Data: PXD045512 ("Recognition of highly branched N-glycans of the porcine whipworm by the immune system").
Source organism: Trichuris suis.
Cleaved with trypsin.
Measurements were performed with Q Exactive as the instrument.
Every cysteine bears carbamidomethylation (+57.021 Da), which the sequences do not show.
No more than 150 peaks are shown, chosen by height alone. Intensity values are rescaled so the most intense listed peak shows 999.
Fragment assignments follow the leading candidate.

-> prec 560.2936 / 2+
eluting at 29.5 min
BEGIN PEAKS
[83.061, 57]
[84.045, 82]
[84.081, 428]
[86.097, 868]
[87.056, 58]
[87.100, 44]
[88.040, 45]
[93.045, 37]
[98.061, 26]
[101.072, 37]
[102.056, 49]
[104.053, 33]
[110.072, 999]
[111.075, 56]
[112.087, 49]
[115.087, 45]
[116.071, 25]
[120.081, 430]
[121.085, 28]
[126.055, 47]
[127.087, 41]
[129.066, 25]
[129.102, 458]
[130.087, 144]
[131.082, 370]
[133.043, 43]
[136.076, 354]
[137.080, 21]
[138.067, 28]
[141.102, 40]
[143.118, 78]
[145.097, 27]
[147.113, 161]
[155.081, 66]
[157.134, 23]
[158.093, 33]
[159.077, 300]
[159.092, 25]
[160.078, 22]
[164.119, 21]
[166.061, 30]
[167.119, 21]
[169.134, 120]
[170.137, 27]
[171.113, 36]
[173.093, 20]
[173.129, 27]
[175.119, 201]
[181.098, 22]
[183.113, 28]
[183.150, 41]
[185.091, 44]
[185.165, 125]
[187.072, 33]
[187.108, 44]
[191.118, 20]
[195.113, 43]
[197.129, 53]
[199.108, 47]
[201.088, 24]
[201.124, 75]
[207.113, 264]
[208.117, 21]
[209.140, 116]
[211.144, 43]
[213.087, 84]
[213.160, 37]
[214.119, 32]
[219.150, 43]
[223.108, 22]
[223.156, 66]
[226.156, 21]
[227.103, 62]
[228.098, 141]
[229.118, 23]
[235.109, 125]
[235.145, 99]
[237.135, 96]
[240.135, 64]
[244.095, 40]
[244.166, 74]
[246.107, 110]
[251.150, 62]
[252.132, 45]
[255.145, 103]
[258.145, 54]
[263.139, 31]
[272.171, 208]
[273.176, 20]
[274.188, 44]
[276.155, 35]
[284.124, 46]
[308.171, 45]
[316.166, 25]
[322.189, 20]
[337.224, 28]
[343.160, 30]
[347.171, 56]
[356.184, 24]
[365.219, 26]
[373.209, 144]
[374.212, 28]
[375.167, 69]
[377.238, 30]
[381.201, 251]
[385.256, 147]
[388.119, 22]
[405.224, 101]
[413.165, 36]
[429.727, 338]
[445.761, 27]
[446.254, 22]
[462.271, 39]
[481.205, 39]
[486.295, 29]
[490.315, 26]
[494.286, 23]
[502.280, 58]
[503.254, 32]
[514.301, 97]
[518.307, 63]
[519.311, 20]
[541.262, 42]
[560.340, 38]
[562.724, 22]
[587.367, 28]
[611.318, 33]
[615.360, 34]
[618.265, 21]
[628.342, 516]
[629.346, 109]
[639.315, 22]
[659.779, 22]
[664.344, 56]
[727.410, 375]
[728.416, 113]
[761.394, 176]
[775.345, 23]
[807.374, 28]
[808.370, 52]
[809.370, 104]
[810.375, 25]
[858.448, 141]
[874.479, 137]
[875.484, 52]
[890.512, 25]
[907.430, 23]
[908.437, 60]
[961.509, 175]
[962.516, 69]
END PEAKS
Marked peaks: 175.119: y1 | 272.171: y2 | 385.256: y3 | 514.301: y4 | 628.342: y5 | 727.410: y6 | 874.479: y7 | 961.509: y8 | 159.077: b2 | 246.107: b3 | 158.093: y1-NH3 | 255.145: y2-NH3 | 611.318: y5-NH3 | 228.098: b3-H2O | 375.167: b4-H2O | 131.082: a2 | 343.160: int. VNE | 84.045: imm(E-H2O) | 86.097: imm(L/I) | 87.056: imm(N) | 102.056: imm(E) | 112.087: imm(R-NH3) | 120.081: imm(F) | 87.100: imm(L/I) iso1 | 121.085: imm(F) iso1 | 273.176: y2 iso1 | 629.346: y5 iso1 | 728.416: y6 iso1 | 875.484: y7 iso1 | 962.516: y8 iso1
Likeliest peptide: SASFVNELPR [firm]
PTMs: none | Precursor mass error: +0.6 ppm | Share of listed intensity explained: 37% | Measured neutral mass: 1118.573 Da | Order taken from the database: S1-A2